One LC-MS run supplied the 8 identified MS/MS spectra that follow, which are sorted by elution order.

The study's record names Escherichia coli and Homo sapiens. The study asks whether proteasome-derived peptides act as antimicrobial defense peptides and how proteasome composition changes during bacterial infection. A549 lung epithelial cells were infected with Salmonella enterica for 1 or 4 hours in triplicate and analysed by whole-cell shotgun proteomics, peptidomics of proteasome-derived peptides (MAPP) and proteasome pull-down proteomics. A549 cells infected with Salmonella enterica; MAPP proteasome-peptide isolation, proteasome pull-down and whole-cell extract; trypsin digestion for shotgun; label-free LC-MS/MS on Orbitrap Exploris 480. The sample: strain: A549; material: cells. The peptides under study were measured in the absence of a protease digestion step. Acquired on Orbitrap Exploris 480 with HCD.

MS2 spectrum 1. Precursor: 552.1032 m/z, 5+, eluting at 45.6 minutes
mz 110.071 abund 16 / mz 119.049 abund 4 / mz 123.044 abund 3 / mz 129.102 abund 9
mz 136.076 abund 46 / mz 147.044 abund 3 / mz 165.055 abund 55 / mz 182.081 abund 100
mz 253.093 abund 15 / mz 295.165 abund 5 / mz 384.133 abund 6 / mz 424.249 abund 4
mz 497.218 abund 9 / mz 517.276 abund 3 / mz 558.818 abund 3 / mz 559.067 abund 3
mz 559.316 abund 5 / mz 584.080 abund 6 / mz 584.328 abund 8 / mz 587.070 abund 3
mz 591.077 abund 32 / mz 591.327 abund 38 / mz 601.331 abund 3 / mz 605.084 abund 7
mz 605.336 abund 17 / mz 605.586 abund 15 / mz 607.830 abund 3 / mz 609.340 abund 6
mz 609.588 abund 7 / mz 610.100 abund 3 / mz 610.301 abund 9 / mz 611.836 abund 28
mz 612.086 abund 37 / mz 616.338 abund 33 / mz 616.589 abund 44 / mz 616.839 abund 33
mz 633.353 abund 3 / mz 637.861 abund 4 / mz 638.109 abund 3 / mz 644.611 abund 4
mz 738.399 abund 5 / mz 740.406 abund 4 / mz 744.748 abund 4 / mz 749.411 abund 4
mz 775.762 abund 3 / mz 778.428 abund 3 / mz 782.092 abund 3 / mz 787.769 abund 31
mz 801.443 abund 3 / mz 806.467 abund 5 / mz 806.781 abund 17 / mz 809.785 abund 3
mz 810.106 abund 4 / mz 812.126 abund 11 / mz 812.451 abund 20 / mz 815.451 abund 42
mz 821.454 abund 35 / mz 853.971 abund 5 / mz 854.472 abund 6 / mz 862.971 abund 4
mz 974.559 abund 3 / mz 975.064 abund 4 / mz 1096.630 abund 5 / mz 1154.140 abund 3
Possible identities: {"HDMILKNIEKIKRPRSSNAETLY": "good, 90%"}
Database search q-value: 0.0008
Annotation: imm(H) (110.071), imm(Y) (136.076), y1+ (182.081), b2+ (253.093), y2+ (295.165), b3+ (384.133), b4+ (497.218), b5+ (610.301), b10++ (611.836), b6+ (738.399), b19+++ (744.748), b20+++ (787.769), b21+++ (821.454)

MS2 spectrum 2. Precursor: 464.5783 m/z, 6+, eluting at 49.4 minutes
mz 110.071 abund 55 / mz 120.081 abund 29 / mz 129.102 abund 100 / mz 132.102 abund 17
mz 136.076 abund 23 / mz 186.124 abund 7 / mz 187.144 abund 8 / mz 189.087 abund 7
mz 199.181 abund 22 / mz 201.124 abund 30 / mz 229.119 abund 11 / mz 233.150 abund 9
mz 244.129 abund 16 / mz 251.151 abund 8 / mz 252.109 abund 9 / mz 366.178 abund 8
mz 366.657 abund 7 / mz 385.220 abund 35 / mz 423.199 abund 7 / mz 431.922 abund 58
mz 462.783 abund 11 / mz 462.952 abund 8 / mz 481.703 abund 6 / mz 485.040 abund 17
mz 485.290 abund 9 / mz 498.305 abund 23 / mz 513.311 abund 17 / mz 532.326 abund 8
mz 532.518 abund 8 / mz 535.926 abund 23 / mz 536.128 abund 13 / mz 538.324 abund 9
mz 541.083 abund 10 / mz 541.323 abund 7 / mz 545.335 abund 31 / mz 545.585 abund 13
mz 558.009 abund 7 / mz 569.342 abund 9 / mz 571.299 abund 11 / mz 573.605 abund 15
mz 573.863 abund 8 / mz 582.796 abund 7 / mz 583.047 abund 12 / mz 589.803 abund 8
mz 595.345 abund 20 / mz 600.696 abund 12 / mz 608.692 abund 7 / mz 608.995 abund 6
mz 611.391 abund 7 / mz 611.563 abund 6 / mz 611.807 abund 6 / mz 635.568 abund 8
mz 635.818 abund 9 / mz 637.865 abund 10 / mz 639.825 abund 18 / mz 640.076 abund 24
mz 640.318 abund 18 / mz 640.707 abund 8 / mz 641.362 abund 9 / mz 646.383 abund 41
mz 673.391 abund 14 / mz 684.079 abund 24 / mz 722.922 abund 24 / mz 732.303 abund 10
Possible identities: {"LIDLHNHDLGENHHLRVSFSKSTI": "good, 90%"}
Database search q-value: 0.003
Annotation: imm(H) (110.071), imm(F) (120.081), y1+ (132.102), a2+ (199.181), y2+ (233.150), y15+++ (571.299), y16+++ (608.995), y11++ (637.865)

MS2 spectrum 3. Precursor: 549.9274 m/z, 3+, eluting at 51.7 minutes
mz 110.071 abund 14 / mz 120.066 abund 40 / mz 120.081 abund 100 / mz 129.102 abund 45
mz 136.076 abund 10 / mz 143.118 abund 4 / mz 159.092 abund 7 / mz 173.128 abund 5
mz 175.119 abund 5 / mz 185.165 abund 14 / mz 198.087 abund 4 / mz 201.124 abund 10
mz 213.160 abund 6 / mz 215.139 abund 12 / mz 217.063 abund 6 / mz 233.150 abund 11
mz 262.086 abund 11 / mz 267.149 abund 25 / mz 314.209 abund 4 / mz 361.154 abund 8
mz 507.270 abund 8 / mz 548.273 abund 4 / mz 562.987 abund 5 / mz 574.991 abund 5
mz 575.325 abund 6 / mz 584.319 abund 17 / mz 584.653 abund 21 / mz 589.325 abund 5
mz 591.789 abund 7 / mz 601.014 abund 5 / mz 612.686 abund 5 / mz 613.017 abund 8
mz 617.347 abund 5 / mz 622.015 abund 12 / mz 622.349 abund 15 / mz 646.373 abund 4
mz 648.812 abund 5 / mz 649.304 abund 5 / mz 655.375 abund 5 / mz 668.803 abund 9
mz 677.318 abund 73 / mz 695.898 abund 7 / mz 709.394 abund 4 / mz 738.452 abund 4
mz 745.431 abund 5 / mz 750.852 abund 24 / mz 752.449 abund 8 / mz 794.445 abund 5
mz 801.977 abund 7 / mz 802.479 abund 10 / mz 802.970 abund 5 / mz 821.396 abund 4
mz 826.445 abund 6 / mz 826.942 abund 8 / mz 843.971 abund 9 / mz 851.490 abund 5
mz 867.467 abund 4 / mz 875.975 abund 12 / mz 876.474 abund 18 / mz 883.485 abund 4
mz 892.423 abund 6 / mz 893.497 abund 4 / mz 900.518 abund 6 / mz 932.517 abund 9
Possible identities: {"FFGNSWAETYRNR": "firm, 99%"}
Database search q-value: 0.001
Annotation: imm(F) (120.081), imm(Y) (136.076), imm(W) (159.092), y1+ (175.119), a2+ (267.149), y8++ (548.273), y9++ (591.789), y10++ (648.812), y11-NH3++ (668.803), y11++ (677.318), y12++ (750.852), y6-NH3+ (821.396), y7-NH3+ (892.423)

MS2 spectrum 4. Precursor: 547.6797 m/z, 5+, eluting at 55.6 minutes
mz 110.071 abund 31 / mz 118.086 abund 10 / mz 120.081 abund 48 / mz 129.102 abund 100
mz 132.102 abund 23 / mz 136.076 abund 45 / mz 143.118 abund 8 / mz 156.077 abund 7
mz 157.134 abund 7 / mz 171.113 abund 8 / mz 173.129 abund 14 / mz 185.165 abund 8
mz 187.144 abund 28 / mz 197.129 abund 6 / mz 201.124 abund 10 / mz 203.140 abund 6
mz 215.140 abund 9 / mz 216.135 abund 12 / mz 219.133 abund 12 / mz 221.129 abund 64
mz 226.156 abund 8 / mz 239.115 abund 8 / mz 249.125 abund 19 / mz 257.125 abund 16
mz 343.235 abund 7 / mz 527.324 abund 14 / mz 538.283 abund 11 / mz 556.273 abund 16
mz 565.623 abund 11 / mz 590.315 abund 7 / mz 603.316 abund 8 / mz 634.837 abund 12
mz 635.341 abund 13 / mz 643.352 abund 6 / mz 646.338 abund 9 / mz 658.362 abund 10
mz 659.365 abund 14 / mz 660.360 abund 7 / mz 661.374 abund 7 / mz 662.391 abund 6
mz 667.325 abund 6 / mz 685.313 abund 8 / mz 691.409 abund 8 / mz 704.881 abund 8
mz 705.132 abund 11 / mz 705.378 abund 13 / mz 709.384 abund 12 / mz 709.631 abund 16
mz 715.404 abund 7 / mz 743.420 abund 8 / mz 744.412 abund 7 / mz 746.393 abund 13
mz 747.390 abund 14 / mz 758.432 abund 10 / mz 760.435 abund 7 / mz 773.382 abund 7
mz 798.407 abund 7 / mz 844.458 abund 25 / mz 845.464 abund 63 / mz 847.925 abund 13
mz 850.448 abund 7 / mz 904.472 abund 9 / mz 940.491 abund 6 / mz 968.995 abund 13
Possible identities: {"VNGKTFLEKRYNEDLELEDAIHT": "good, 90%"}
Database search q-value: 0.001
Annotation: imm(H) (110.071), imm(F) (120.081), imm(Y) (136.076), y4++ (221.129), y2-H2O+ (239.115), y2+ (257.125), y5+ (556.273), b14+++ (565.623), b15+++ (603.316), b16+++ (646.338), b11-NH3++ (660.360), y6+ (685.313), b7-NH3+ (743.420), b7+ (760.435), y7+ (798.407), b14++ (847.925), b15++ (904.472), b16++ (968.995)

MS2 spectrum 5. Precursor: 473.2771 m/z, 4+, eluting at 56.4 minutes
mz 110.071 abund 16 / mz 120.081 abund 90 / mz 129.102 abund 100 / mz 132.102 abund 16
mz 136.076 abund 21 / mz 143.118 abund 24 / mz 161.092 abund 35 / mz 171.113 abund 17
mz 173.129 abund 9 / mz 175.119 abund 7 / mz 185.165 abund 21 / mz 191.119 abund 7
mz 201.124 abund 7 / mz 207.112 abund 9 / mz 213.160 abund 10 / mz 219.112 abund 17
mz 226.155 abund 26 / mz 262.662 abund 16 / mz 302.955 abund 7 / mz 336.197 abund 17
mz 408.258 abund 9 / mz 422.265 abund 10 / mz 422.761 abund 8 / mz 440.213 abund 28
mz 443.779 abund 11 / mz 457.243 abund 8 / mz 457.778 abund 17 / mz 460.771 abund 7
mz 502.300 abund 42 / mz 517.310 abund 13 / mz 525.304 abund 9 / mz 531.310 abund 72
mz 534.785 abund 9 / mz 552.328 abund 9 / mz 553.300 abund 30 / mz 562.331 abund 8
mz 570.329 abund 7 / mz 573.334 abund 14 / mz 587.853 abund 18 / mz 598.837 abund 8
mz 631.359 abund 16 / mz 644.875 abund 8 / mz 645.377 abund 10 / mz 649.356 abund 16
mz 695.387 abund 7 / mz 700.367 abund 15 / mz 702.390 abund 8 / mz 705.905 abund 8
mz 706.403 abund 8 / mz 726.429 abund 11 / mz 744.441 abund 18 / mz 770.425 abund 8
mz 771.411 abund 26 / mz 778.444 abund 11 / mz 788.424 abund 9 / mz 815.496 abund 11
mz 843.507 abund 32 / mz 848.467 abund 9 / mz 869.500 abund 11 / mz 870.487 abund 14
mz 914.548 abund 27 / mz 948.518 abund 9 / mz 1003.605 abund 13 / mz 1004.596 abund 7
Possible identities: {"QEKALFAVPKNYKLVAA": "good, 90%"}
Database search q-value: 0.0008
Annotation: imm(F) (120.081), imm(Y) (136.076), y2+ (161.092), b4-NH3+ (440.213), b4+ (457.243), y9++ (502.300), b5-NH3+ (553.300), b5+ (570.329), int(PKNYK) (631.359), b12++ (695.387), b6-NH3+ (700.367), y14-NH3++ (744.441), b7-H2O+ (770.425), b7-NH3+ (771.411), y7+ (778.444), b7+ (788.424), b8-H2O+ (869.500), b8-NH3+ (870.487), y9+ (1003.605)

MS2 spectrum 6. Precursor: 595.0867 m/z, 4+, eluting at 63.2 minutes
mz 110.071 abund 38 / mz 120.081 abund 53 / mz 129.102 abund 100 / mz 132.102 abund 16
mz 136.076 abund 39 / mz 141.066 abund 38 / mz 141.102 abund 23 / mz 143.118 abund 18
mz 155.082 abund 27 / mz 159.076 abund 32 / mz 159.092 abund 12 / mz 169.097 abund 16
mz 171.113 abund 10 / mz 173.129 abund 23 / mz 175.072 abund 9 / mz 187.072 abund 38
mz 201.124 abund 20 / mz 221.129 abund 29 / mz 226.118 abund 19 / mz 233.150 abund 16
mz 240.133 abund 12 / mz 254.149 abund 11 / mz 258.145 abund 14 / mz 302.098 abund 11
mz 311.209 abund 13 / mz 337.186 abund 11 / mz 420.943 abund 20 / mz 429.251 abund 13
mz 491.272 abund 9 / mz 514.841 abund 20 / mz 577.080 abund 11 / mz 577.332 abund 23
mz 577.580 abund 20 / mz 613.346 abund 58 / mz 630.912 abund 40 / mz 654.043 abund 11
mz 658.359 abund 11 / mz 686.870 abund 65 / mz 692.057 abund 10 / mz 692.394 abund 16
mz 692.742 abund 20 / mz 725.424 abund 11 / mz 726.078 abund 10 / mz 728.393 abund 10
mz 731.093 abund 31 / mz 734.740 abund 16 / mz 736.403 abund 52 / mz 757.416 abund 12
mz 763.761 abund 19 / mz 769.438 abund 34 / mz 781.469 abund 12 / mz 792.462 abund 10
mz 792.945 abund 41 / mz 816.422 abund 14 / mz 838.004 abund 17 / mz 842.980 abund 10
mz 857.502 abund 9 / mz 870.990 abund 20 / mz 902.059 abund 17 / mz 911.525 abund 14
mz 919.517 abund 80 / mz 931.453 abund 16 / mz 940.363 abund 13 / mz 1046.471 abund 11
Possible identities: {"ADDSSVKLWDLRKLKNFKTL": "good, 90%"}
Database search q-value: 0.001
Annotation: imm(F) (120.081), y1+ (132.102), a2+ (159.076), imm(W) (159.092), b2+ (187.072), y2+ (233.150), b3+ (302.098), y10+++ (420.943), y19++++ (577.332), y19++++ iso1 (577.580), y10++ (630.912), y17+++ (692.742), y18+++ (731.093), y19+++ (769.438), y12++ (781.469), y13++ (838.004), y14++ (902.059)

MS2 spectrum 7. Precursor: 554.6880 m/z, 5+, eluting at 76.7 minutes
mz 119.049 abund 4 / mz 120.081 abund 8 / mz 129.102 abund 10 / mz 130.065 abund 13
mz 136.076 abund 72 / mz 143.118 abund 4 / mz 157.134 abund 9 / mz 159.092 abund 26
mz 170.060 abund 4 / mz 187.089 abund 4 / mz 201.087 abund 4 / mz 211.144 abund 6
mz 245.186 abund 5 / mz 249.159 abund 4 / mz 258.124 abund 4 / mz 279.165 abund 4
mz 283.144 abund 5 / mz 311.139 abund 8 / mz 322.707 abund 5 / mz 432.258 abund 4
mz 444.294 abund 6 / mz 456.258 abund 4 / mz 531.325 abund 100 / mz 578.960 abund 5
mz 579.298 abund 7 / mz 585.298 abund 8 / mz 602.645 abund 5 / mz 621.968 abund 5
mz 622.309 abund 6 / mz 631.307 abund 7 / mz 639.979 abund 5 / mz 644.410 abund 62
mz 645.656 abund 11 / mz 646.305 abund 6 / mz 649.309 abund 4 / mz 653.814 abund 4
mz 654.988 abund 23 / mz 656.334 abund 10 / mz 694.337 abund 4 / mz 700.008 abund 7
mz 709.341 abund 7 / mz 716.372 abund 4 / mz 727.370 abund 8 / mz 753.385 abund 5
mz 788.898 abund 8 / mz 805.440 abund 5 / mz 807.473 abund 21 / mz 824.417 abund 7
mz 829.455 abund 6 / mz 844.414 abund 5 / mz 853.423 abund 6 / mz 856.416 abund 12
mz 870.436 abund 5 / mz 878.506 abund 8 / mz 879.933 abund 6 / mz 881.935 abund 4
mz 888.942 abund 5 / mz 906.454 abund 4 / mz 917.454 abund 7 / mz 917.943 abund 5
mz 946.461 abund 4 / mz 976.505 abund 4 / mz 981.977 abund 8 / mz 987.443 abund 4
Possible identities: {"ADRLEAAEMYRKAAWEAYLSRLGV": "firm, 99%"}
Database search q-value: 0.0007
Annotation: imm(Y) (136.076), imm(W) (159.092), int(EA) (201.087), int(AW) (258.124), y6++ (322.707), y4+ (444.294), b4+ (456.258), y5+ (531.325), b5+ (585.298), b16+++ (631.307), y6+ (644.410), b11++ (653.814), b17+++ (654.988), b6+ (656.334), b18+++ (709.341), b7+ (727.370), b13++ (753.385), b14++ (788.898), y7+ (807.473), b8+ (856.416), y8+ (878.506), b15++ (881.935), b16++ (946.461), b17++ (981.977)

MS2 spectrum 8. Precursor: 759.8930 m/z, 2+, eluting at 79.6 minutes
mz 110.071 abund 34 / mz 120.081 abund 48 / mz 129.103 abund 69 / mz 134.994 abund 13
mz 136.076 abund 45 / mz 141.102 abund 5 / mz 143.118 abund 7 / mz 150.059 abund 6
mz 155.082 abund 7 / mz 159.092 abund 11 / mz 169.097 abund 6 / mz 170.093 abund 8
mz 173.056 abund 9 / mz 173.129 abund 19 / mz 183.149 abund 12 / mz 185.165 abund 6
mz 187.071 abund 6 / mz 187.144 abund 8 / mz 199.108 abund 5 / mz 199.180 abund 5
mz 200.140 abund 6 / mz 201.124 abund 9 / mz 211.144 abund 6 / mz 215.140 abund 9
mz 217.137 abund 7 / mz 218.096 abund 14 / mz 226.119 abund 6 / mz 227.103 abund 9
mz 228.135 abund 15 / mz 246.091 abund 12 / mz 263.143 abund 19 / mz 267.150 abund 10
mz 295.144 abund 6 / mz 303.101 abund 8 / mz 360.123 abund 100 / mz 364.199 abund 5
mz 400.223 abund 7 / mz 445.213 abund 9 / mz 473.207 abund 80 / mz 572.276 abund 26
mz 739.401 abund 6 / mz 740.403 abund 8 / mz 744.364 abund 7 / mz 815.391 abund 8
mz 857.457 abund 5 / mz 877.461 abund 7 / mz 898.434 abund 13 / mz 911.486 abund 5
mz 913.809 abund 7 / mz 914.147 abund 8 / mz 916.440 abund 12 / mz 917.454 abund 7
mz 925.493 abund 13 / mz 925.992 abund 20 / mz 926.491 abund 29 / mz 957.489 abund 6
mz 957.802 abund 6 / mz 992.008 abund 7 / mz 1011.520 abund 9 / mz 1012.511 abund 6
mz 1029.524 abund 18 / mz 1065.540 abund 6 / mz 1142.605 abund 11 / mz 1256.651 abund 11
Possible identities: {"GDKVGASEATLLNML": "good, 90%"}
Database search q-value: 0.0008
Annotation: b2+ (173.056), y2+ (263.143), b4+ (400.223), b9+ (815.391), b10-H2O+ (898.434), b10+ (916.440), b11-H2O+ (1011.520), b11+ (1029.524), b12+ (1142.605), b13+ (1256.651)